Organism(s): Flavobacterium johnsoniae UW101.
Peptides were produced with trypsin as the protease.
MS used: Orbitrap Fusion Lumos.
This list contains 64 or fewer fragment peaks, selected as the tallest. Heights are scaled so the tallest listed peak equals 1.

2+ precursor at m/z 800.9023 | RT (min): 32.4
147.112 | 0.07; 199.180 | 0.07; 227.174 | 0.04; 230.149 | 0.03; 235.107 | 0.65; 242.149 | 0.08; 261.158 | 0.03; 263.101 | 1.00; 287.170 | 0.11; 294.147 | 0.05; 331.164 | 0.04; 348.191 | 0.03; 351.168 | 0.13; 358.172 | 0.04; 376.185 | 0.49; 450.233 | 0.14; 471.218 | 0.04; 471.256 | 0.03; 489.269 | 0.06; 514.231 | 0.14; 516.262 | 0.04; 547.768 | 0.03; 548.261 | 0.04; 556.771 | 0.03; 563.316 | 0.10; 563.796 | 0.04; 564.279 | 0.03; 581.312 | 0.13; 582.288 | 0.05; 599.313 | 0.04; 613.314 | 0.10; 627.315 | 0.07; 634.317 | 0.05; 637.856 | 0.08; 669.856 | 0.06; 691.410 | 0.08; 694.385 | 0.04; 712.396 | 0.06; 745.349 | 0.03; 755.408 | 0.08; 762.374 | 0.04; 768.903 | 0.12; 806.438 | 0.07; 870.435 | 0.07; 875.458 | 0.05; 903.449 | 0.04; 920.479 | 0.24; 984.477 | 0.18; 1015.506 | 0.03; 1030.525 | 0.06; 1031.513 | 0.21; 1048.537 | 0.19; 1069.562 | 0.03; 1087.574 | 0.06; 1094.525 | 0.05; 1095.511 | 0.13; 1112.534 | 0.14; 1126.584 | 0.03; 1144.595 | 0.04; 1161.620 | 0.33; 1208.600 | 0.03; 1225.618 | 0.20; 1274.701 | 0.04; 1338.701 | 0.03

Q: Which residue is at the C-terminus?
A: That is lysine (K).

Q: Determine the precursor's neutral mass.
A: Using (m/z − 1.00728) × 2, the mass is 1599.790 Da.

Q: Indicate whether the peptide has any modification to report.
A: Yes, oxidation on M12.

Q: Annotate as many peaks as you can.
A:
147.112,y1
294.147,y2
351.168,y3
514.231,y4
627.315,y5
755.408,y6
870.435,y7
984.477,y8
1112.534,y9
556.771,y9^2
1225.618,y10
613.314,y10^2
1338.701,y11
669.856,y11^2
263.101,b2
376.185,b3
489.269,b4
1087.574,b9
230.149,y2-CH4SO
287.170,y3-CH4SO
450.233,y4-CH4SO
563.316,y5-CH4SO
691.410,y6-CH4SO
806.438,y7-CH4SO
920.479,y8-CH4SO
1048.537,y9-CH4SO
1094.525,y9-H2O
1095.511,y9-NH3
547.768,y9-H2O^2
548.261,y9-NH3^2
1161.620,y10-CH4SO
1208.600,y10-NH3
581.312,y10-CH4SO^2
1274.701,y11-CH4SO
637.856,y11-CH4SO^2
358.172,b3-H2O
471.256,b4-H2O
599.313,b5-H2O
1069.562,b9-H2O
235.107,a2
348.191,a3
768.903,precursor-CH4SO^2
199.180,internal IL-CO
227.174,internal IL
242.149,internal LQ
261.158,internal FI
471.218,internal LQND

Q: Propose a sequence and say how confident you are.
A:
#1 DFILQNDKLYGM(ox)K | very high

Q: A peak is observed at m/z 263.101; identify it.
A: What appears at m/z 263.101 is b2, namely the first 2 residues (DF), charge 1+.